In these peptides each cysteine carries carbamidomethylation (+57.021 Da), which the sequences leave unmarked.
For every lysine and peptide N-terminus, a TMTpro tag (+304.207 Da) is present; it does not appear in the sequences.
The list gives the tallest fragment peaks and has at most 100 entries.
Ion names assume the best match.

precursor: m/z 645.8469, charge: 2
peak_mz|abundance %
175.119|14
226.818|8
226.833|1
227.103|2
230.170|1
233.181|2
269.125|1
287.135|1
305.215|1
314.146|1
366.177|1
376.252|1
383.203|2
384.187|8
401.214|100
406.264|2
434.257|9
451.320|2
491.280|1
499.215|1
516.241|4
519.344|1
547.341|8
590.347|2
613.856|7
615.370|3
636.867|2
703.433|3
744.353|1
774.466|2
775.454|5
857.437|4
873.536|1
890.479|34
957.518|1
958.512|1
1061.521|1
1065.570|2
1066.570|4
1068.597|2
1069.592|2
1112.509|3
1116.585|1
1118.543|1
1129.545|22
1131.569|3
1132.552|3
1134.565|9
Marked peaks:
175.12,y1
401.21,y3
516.24,y4
744.35,y6
857.44,y7
434.26,b1
547.34,b2
775.45,b4
890.48,b5
1116.59,b7
287.14,y2-NH3
383.20,y3-H2O
384.19,y3-NH3
499.22,y4-NH3
406.26,a1
519.34,a2
227.10,internal PE
305.22,whole tag
ID: ELVEDPER, confident, 99%
Theoretical neutral mass: 1289.6788 Da
Explained intensity: 68%
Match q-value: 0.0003
From protein: Dihydrolipoyllysine-residue succinyltransferase component of 2-oxoglutarate dehydrogenase complex (sucB, Q6MJP1)
Residues: 407-414
Precursor neutral mass: 1289.679 Da

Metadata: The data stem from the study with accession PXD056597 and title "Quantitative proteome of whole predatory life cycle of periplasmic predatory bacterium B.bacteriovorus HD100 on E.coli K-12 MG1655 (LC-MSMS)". Sample from Bdellovibrio bacteriovorus HD100. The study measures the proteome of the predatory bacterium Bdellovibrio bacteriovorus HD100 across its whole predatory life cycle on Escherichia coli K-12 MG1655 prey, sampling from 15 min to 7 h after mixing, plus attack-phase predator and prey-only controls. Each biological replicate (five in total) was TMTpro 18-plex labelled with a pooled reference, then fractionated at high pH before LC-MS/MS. Conditions of this sample: strain: HD100 and K-12 MG1655; material: cell pellet; genotype: wild type; medium: Ca/HEPES buffer. Cleaved with trypsin. Acquired on Orbitrap Fusion Lumos.